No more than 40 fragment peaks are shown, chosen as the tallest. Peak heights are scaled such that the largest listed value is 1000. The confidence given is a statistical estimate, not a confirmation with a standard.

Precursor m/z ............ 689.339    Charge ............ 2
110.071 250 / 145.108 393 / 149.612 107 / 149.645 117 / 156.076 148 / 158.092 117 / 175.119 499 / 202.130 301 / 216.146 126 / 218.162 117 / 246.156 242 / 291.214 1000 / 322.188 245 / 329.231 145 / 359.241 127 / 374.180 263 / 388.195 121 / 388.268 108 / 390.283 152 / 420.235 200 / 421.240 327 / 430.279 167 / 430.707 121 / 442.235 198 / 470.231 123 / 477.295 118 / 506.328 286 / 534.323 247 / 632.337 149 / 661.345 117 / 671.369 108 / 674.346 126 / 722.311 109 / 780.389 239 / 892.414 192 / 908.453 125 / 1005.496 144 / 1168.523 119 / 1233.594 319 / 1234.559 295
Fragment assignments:
175.12: y1
322.19: y2
780.39: y6
908.45: y7
202.13: b1
470.23: b3
158.09: y1-NH3
442.24: a3
110.07: H immonium
145.11: cleaved tag
Top candidate: [+144.1021]-GMHQSIEEFR
How sure: 99%
Other possibilities: none in contention
Modified residues: an iTRAQ 4-plex tag on the N-terminus
Elemental formula: C56[13C]3H92N17[15N]O18S
Explained intensity: 30%
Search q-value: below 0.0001
Source protein: Plectin (Plec, Q9QXS1)
Position in protein: 705-714
Taxon: Mus musculus
Neutral mass: 1376.663 Da

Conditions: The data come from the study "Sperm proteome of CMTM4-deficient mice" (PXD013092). The sample under study is from Mus musculus. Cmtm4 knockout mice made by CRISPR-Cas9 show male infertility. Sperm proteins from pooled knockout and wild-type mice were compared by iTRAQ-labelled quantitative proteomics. The sample: material: sperm; itraq mix: Cmtm4 knockout and wild type. Digestion was done with trypsin. Measurements were performed with Q Exactive as the instrument.